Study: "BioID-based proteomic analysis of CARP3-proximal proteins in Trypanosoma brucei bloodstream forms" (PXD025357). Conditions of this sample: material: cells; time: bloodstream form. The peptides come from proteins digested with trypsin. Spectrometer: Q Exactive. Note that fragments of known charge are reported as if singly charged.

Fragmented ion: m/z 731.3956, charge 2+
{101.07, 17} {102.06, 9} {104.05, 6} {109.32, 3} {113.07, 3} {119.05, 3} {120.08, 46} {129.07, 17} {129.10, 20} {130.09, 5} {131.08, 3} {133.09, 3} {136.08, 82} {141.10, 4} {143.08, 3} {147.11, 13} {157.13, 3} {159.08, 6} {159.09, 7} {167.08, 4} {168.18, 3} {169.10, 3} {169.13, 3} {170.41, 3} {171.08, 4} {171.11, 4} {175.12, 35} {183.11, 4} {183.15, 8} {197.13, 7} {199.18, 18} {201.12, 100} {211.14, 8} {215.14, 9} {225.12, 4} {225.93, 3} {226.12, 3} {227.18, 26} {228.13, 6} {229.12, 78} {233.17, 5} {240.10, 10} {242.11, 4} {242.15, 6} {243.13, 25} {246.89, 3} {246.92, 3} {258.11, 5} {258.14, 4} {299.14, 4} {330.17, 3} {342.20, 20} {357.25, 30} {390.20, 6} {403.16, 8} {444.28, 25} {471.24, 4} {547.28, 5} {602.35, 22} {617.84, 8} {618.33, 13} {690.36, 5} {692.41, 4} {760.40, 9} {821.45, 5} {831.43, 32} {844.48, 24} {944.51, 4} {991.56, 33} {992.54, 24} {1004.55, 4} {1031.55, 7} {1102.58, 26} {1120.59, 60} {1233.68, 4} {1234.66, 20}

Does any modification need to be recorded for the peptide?
None.

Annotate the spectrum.
147.11 → y1 +K
357.25 → y3 +PL
444.28 → y4 +S
602.35 → y6 +SA
844.48 → y8 +LE
1120.59 → y10 +EF
1233.68 → y11 +L
229.12 → b2 +DI
342.20 → b3 +L
471.24 → b4 +E
129.10 → y1-H2O
130.09 → y1-NH3
1102.58 → y10-H2O
201.12 → a2
131.08 → int SA-CO
159.08 → int SA
183.15 → int PL-CO
199.18 → int IL-CO
211.14 → int PL
215.14 → int LE-CO
225.12 → int LE-H2O
227.18 → int IL
243.13 → int LE
390.20 → int LEF
102.06 → imm E
120.08 → imm F

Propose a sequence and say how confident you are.
DILEFLESASPLK (secure, 99%)

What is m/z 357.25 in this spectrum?
At m/z 357.25: y3, corresponding to the last 3 residues (PLK), charge 1+.

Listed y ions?
y1, y3, y4, y6, y8, y10 and y11.

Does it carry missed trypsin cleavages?
Missed sites: 0.

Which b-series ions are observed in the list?
b2, b3 and b4.